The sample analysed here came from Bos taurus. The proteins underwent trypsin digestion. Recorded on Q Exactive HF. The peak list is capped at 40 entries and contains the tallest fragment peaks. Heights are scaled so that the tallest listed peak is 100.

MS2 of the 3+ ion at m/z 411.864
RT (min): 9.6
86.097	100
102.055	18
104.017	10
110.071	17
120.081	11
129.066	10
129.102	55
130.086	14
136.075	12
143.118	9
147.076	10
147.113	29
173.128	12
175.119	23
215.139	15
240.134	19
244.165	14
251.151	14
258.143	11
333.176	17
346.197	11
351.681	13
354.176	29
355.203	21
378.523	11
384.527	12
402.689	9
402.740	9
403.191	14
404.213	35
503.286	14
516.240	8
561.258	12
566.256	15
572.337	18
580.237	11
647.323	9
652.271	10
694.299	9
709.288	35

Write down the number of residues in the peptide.
A total of 11 residues.

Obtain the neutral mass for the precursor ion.
1232.570 Da; that is (m/z − 1.00728) times 3.

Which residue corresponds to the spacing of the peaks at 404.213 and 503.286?
Difference 99.073, in line with valine (V) (residue mass 99.068).

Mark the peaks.
  102.055 a1
  129.102 y1-H2O
  130.086 y1-NH3
  147.113 y1
  240.134 b2-H2O
  258.143 b2
  333.176 y3
  354.176 b3-H2O
  404.213 y4
  503.286 y5
  566.256 b5-H2O

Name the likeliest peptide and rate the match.
#1 EKNPDM(ox)VAGEK (confidence 99%)

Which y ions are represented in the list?
y1, y3, y4 and y5.

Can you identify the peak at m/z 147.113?
m/z 147.113 represents y1, namely the last residue (K), charge 1+.